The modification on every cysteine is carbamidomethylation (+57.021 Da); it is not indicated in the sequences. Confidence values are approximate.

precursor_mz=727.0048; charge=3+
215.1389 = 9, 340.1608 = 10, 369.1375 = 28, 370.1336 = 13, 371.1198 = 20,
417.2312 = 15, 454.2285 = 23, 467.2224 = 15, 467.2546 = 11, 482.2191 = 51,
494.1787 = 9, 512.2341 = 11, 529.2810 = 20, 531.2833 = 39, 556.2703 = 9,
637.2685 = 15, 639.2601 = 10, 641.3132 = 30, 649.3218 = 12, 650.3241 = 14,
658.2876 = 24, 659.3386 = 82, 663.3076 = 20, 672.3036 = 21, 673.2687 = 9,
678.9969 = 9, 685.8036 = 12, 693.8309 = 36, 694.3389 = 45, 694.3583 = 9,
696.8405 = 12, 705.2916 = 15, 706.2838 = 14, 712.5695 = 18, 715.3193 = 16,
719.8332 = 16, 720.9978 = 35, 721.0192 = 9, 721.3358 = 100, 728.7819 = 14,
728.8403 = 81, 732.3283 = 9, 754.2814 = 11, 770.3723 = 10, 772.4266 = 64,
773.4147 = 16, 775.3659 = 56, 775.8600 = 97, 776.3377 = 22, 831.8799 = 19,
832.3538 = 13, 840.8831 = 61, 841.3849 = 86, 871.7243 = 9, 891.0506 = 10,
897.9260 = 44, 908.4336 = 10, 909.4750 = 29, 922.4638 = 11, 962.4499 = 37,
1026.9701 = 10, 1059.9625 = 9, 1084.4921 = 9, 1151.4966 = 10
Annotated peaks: 721.3358 precursor-NH3+++ | 841.3849 y13++ M+1 | 659.3386 y5 | 772.4266 y6 | 840.8831 y13++ | 775.3659 y12++ | 482.2191 b4-NH3 | 694.3389 y11++ M+1 | 531.2833 y4 | 693.8309 y11++ | 720.9978 precursor-H2O+++ | 641.3132 y10-H2O++ | 909.4750 y7 | 369.1375 b3-NH3 | 831.8799 y13-H2O++ | 650.3241 y10++ | 494.1787 internal YSQD
Candidate: QQEIMYSQDFHIQQVER
Chance of being right: 0.99
Modifications: none | Bonds covered: 8 of 16 | Observed mass: 2177.993 Da | Stretches of unproven order: Q1-I4, Q8-F10, Q14-R17

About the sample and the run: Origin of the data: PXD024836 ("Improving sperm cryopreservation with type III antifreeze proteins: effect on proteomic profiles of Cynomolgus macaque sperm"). Sample conditions: organism: Macaca fascicularis; material: sperm. Digested with trypsin. The peptides were measured on timsTOF Pro.